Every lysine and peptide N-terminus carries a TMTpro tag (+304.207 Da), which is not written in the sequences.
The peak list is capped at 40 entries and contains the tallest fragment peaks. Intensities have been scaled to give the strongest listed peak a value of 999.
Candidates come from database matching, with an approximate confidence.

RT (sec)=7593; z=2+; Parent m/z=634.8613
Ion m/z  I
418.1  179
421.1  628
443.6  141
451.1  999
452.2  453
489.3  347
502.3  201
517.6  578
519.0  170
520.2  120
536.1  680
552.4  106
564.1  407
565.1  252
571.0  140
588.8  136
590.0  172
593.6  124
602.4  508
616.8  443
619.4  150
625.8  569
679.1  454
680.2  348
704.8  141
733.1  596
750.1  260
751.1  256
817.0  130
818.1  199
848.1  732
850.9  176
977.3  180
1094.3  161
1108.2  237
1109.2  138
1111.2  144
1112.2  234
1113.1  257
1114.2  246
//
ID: LTVDDFVR
Probability correct: 95%
Other contenders: -
PTMs: only the fixed ones | Precursor error: -1.3 ppm | Cleavages seen: 5 of 7 | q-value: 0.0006 | Order not fixed by the main ion series: V3-D4, F6-V7
Peak identities: 848.1 b(5), 536.1 y(4), 421.1 y(3), 733.1 b(4), 625.8 parent-H2O++, 750.1 y(6), 977.3 b(6)-H2O, 418.1 b(1), 519.0 b(2) or y(4)-NH3, 1094.3 b(7)

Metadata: Material from Bacillus phage SPO1 was analysed. The study asks which proteins in Bacillus phage SPO1-infected cell lysate bind the bacterial immune signal 3′3′-cGAMP, as part of discovering the anti-CBASS protein Acb4. Lysates were incubated with buffer, 3′3′-cGAMP or 3′3′-cGG, heated across a temperature gradient, and the soluble proteins were compared by TMT-multiplexed proteome integral solubility alteration (PISA) proteomics. The sample: material: phage-infected cell lysate; extract: soluble protein after heat treatment (PISA); multiplexed conditions: buffer control, 3′3′-cGAMP 200 µM, 3′3′-cGG 200 µM; heat gradient 48–58 °C. Peptides were generated by digestion with trypsin. Measured on Orbitrap Eclipse (CID). The fragment scans are low resolution (about ±0.5 m/z).